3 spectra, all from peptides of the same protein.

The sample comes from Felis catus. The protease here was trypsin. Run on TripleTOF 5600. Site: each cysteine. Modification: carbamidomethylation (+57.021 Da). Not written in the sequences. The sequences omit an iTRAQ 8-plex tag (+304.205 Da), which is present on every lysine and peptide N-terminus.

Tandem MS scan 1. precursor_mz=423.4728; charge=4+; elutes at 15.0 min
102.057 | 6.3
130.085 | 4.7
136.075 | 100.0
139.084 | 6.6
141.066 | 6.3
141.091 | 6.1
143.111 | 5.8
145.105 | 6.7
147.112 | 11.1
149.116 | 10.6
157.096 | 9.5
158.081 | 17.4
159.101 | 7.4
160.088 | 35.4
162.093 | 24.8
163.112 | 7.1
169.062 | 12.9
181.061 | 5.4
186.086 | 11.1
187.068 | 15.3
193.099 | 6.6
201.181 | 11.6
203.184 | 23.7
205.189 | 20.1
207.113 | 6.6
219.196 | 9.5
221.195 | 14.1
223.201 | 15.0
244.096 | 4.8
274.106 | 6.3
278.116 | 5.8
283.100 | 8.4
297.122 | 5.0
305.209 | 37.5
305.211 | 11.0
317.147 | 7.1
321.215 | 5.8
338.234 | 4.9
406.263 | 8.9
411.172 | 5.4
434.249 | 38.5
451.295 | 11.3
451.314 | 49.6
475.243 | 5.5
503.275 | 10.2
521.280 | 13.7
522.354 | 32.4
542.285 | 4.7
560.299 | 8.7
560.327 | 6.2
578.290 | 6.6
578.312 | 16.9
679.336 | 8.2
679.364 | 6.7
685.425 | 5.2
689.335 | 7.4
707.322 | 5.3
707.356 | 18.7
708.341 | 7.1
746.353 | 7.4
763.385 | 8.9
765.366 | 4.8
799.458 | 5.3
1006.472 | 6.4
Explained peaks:
- 451.314: y1
- 522.354: y2
- 685.425: y3
- 799.458: y5
- 434.249: b1
- 521.280: b2
- 578.312: b3
- 707.356: b4
- 1006.472: b8
- 503.275: b2-H2O
- 560.299: b3-H2O
- 689.335: b4-H2O
- 746.353: b5-H2O
- 406.263: a1
- 136.075: immonium Y
- 305.211: tag ion
Candidate peptides:
1) ESGEGQGGYAK | 99%

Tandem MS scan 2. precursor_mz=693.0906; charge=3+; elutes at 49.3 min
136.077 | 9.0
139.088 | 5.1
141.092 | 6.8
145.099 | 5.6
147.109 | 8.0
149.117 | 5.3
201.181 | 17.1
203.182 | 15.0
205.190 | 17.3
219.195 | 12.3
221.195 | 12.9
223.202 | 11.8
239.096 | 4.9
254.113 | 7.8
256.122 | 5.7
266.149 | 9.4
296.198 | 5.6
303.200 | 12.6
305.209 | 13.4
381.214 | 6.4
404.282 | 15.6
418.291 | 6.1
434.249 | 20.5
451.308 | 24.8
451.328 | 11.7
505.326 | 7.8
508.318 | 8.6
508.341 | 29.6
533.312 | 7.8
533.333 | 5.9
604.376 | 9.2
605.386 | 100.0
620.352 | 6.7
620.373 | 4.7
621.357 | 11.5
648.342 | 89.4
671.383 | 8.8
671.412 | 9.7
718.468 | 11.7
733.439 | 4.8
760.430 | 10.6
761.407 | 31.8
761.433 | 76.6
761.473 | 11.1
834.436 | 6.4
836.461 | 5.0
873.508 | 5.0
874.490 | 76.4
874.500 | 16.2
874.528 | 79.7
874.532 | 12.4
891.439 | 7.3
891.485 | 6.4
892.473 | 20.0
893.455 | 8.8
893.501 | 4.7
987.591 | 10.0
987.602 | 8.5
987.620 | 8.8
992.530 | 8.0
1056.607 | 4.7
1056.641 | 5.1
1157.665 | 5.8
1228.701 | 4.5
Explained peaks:
- 508.341: y2
- 605.386: y3
- 303.200: y3++
- 718.468: y4
- 434.249: b1
- 533.333: b2
- 648.342: b3
- 761.433: b4
- 874.528: b5
- 987.602: b6
- 1056.641: b7-H2O
- 1157.665: b8-H2O
- 1228.701: b9-H2O
- 505.326: a2
- 620.352: a3
- 733.439: a4
Candidate peptides:
1) EVDILISTALIPGK | 99%

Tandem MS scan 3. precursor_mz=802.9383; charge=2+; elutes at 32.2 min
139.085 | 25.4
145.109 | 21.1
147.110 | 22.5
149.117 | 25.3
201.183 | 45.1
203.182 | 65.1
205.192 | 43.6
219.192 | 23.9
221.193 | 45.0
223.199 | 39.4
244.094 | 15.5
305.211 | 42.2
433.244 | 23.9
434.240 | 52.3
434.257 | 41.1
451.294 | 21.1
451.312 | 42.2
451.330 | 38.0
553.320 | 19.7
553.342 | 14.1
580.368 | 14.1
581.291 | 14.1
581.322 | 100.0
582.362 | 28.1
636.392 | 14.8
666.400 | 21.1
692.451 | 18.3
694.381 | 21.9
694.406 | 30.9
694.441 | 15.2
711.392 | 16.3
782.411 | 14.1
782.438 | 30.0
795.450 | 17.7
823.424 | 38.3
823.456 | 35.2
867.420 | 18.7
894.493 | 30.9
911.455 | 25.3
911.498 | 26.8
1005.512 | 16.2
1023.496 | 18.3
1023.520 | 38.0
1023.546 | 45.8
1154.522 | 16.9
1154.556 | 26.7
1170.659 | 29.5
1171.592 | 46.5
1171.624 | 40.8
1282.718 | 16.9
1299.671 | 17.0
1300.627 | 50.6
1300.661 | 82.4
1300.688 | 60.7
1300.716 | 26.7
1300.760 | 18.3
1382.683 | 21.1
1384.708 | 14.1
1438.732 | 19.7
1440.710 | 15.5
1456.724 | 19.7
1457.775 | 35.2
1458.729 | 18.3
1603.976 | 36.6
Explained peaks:
- 451.312: y1
- 582.362: y2
- 711.392: y3
- 782.438: y4
- 911.498: y5
- 1171.624: y7
- 434.257: b1
- 581.322: b2
- 694.406: b3
- 823.456: b4
- 894.493: b5
- 1023.520: b6
- 1154.556: b7
- 694.381: y3-NH3
- 1005.512: b6-H2O
- 553.320: a2
- 666.400: a3
- 795.450: a4
- 305.211: tag ion
Candidate peptides:
1) EFIEAEMK | 99%

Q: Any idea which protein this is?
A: proton-translocating NAD(P)(+) transhydrogenase (NNT, A0ABI7ZK95).

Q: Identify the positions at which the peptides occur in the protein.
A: ESGEGQGGYAK (282-292), EFIEAEMK (297-304), EVDILISTALIPGK (312-325).

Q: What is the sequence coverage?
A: Sequence coverage is 3% (33 of 1088 residues).